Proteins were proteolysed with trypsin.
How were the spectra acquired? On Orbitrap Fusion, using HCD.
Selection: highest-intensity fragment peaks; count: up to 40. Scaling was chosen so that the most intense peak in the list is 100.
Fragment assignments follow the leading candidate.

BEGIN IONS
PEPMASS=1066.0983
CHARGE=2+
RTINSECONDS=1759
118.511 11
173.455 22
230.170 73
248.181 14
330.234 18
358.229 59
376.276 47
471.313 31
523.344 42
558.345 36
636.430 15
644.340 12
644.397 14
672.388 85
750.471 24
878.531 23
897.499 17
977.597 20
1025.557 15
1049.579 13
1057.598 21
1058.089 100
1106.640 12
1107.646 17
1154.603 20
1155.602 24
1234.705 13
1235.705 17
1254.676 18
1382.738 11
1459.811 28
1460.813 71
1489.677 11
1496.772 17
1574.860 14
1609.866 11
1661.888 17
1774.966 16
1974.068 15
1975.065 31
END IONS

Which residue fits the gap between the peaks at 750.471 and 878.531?
Measured gap 128.060 versus residue mass 128.059: a match to glutamine (Q).

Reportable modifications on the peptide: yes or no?
Affirmative: a TMT 6/10/11-plex tag on the N-terminus and a TMT 6/10/11-plex tag on K14.

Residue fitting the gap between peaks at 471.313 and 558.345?
The spacing of 87.032 matches serine (S), whose residue mass is 87.032.

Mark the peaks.
- 230.170: intact tag
- 330.234: a1
- 358.229: b1
- 376.276: y1
- 471.313: b2
- 523.344: y2
- 558.345: b3
- 636.430: y3
- 644.397: a4
- 672.388: b4
- 750.471: y4
- 878.531: y5
- 897.499: b6
- 977.597: y6
- 1025.557: b7
- 1106.640: y7
- 1154.603: b8
- 1155.602: b8 iso1
- 1234.705: y8
- 1235.705: y8 iso1
- 1459.811: y10

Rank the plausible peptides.
- (tmt)-QLSNPQQEVQNIFK(tmt), probability 99%